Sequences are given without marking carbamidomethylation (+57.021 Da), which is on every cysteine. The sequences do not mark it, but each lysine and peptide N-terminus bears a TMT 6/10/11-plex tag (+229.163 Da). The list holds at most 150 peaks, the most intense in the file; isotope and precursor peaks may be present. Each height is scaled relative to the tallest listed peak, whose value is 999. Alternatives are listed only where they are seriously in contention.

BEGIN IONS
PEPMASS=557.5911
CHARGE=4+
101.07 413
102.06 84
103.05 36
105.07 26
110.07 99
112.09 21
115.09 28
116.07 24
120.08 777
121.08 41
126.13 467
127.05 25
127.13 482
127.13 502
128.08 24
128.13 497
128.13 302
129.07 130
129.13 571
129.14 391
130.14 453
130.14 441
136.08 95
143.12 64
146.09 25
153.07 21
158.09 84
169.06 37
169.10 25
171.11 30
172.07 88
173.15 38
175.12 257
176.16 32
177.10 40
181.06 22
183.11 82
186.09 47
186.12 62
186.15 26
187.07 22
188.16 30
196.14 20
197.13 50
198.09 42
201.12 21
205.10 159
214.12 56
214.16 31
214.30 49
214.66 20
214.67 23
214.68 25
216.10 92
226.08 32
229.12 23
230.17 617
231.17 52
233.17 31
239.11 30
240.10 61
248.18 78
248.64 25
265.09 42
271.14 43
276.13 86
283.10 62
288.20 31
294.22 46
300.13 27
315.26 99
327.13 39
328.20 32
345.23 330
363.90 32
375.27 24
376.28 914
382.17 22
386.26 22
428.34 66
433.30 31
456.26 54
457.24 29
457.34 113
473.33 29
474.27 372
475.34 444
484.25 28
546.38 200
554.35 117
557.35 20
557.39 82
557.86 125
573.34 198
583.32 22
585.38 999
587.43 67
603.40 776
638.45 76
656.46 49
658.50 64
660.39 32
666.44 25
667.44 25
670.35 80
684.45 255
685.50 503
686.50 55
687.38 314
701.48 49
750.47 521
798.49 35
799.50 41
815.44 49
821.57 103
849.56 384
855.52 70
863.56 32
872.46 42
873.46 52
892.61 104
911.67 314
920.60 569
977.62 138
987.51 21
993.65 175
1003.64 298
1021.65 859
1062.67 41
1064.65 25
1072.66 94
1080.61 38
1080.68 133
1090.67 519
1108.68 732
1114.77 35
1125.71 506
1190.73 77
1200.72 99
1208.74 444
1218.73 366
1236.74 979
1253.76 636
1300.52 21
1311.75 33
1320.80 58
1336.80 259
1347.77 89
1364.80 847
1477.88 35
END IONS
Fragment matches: 101.07 -> Q immonium, 120.08 -> F immonium, 121.08 -> F immonium 13C, 126.13 -> tag reporter, 127.13 -> tag reporter, 127.13 -> tag reporter, 128.13 -> tag reporter, 128.13 -> tag reporter, 129.07 -> int GA, 129.13 -> tag reporter, 129.14 -> tag reporter, 130.14 -> tag reporter, 130.14 -> tag reporter, 136.08 -> Y immonium, 143.12 -> int AV-CO, 171.11 -> int AV, 177.10 -> int FG-CO, 198.09 -> int SQ-H2O, 205.10 -> int FG, 216.10 -> int SQ, 230.17 -> intact tag, 231.17 -> intact tag 13C, 276.13 -> int FGA, 294.22 -> b1(2+), 376.28 -> y1, 457.24 -> int SQQI, 475.34 -> y2, 546.38 -> y3, 587.43 -> b1, 603.40 -> y4, 658.50 -> a2, 750.47 -> y5, 821.57 -> a3, 849.56 -> b3, 863.56 -> y6, 892.61 -> a4, 920.60 -> b4, 993.65 -> a5, 1003.64 -> b5-H2O, 1021.65 -> b5, 1080.68 -> a6, 1090.67 -> b6-H2O, 1108.68 -> b6, 1208.74 -> a7, 1218.73 -> b7-H2O, 1236.74 -> b7, 1336.80 -> a8, 1347.77 -> b8-NH3, 1364.80 -> b8, 1477.88 -> b9
Suggested sequence: KVYATSQQIFGAVK (99%)
Formula: C95[13C]12H174N21[15N]3O26
Calculated monoisotopic mass: 2226.3345 Da
Error: +0.4 ppm
Share of listed intensity explained: 66%
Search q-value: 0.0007
Species: Homo sapiens
Neutral mass: 2226.335 Da
Order not fixed by the main ion series: V2-Y3

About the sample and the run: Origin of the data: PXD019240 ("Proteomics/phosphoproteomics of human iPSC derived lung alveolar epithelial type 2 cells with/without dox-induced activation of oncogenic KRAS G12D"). Derived from Homo sapiens. Sample conditions: strain: iPSC line with NKX2-1 GFP and SFTPC tdTomato reporters; material: iPSC-derived alveolar epithelial type 2 cells; genotype: doxycycline-inducible KRAS G12D in AAVS1; extract: whole proteome; tmt mix: doxycycline vs vehicle. Proteolysis was carried out with trypsin. The mass spectrometer was Q Exactive HF-X. Fragment m/z values are singly charged equivalents where a charge could be assigned, and as recorded otherwise.